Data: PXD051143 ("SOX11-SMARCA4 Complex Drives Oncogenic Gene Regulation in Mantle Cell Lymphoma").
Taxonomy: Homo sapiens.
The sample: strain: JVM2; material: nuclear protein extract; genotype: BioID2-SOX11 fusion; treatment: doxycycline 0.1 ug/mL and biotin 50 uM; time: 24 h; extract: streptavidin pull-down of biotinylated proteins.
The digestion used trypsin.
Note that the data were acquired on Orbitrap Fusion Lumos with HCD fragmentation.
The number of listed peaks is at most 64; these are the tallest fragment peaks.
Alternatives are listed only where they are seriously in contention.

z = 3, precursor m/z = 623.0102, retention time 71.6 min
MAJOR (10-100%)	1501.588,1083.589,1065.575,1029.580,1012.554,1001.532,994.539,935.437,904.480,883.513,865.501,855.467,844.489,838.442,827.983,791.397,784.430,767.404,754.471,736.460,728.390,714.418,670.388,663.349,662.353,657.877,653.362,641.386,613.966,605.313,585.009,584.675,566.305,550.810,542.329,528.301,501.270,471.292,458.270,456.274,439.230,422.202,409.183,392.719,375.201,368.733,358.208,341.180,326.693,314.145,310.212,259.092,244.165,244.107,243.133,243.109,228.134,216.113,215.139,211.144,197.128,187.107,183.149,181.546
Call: ELIK[+58.0055]VLEEANQAINPK, probability 65% / another sequence or form, probability 35%
Peak annotations: 244.165 -> y2; 784.430 -> y7; 358.208 -> y3; 471.292 -> y4; 670.388 -> y6; 865.501 -> b7-H2O; 736.460 -> b6-H2O; 1012.554 -> b8; 855.467 -> y8; 641.386 -> b5; 215.139 -> a2; 883.513 -> b7; 994.539 -> b8-H2O; 243.133 -> b2; 653.362 -> y6-NH3; 1083.589 -> b9; 754.471 -> b6; 663.349 -> b11++; 392.719 -> y7++; 341.180 -> y3-NH3; 767.404 -> y7-NH3; 259.092 -> internal-EE; 605.313 -> y11-NH3++; 1065.575 -> b9-H2O; 243.109 -> internal-NQ; 528.301 -> internal-K[+58.0055]VLE; 838.442 -> y8-NH3; 228.134 -> internal-IN; 314.145 -> internal-ANQ; 368.733 -> b6-H2O++